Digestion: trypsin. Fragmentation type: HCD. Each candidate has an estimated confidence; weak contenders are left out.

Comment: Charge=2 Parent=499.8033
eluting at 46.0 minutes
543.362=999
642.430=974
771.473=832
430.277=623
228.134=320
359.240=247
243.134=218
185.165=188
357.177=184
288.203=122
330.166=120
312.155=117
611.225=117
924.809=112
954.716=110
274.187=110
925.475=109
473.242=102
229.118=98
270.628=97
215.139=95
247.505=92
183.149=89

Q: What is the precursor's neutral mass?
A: The m/z less the proton mass (1.00728), all multiplied by 2, is 997.592 Da.

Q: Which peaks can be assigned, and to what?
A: 288.20 is y2, 359.24 is y3, 430.28 is y4, 543.36 is y5, 642.43 is y6, 771.47 is y7, 228.13 is b3, 357.18 is b4, 215.14 is int LE-CO, 229.12 is int EV, 243.13 is int LE

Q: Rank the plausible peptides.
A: GGLEVLAALR
Reliability: very strong

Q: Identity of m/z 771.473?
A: m/z 771.473 is labelled y7, which refers to the last 7 residues (EVLAALR), charge 1+.

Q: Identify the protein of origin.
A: DNA-binding response regulator (CT0194, Q8KFX6), residues 58 to 67.

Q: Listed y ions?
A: y2, y3, y4, y5, y6 and y7.

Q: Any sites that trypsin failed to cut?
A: No missed sites.